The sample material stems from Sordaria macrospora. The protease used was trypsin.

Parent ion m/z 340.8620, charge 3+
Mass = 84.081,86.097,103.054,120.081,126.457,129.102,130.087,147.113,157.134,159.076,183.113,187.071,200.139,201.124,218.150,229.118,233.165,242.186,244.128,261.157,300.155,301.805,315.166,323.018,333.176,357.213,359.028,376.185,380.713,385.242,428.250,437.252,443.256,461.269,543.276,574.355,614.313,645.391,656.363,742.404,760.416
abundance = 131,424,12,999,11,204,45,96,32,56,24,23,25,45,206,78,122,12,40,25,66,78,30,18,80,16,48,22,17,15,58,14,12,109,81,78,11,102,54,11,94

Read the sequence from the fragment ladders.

Precursor (3+) at m/z 340.8620: neutral mass 1019.564 Da.

For the y series, read from the C-terminus and start from water plus a proton (19.018):
y1 147.113: +128.095 = K
y2 218.150: +71.037 = A
y3 333.176: +115.026 = D
y4 461.269: +128.093 = K
y5 574.355: +113.086 = L/I
y6 645.391: +71.036 = A
y7 760.416: +115.025 = D
Between the last y ion and the whole peptide (MH+): 260.16 = a gap that could be F + L/I

b series from the N-terminal end, starting value H+ (1.007):
b2 261.157: +260.150 = a gap that could be F + L/I
b3 376.185: +115.028 = D

That gives <260.150>DALKDAK; these steps do not settle the rest. I and L are not distinguished.

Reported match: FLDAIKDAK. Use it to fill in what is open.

260.150: FL, 260.152 by calculation
The whole peptide comes to 1019.565 Da, against 1019.564 measured.

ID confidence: 0.99
Peaks accounted for: imm(F) 120.081, imm(L/I) 86.097, y2 218.150, y1-H2O 129.102, imm(K-NH3) 84.081, a2 233.165, y4 461.269, y6 645.391, y1 147.113, y7 760.416, y3 333.176, LD internal 229.118, y5 574.355, LDA internal 300.155, y8-H2O(2+) 428.250, DA-CO internal 159.076, y1-NH3 130.087, y2-NH3 201.124, KD internal 244.128, y3-H2O 315.166, b2 261.157, y2-H2O 200.139, DA internal 187.071, b3 376.185, y7(2+) 380.713, IKD internal 357.213, y8(2+) 437.252, IK internal 242.186, y4-H2O 443.256, y7-H2O 742.404